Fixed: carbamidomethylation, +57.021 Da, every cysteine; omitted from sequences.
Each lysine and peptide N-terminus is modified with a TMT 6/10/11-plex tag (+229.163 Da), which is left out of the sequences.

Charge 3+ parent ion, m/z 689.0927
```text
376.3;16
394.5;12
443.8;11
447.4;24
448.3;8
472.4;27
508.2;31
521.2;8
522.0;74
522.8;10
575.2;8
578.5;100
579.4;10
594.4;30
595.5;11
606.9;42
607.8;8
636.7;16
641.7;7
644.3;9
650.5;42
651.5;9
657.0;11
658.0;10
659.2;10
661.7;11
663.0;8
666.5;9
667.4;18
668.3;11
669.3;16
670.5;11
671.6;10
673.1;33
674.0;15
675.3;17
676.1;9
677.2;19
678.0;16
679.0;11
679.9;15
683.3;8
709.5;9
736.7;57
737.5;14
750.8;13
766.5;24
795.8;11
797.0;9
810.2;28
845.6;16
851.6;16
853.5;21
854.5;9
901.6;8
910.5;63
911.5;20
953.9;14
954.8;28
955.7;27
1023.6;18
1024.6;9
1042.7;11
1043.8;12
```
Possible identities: {"KVTVGVIGSGDFAK": "99%"}
Modifications: only the fixed ones | Theoretical neutral mass: 2064.2552 Da | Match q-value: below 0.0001 | Organism: Homo sapiens
Matched peaks:
* 578.5 = b7^2
* 522.0 = b6^2
* 910.5 = y7
* 736.7 = b11^2
* 606.9 = b8^2
* 650.5 = b9^2
* 594.4 = y3
* 810.2 = b12^2
* 472.4 = b5^2
* 766.5 = y5
* 447.4 = y2
* 853.5 = y6
* 911.5 = y7+i
* 1023.6 = y8
* 376.3 = y1
* 845.6 = b13^2
* 394.5 = b3^2
* 1042.7 = b6
* 595.5 = y3+i
* 443.8 = b4^2
* 854.5 = y6+i
* 709.5 = y4
* 1024.6 = y8+i
* 683.3 = precursor-H2O^3
* 448.3 = y2+i
* 641.7 = b9-H2O^2

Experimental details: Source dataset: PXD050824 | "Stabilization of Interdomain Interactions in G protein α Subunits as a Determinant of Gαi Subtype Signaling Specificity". The sample material stems from Homo sapiens. The digest was prepared with trypsin. Acquisition details: instrument Orbitrap Fusion, fragmentation CID. MS2 resolution: low (0.5 m/z tolerance).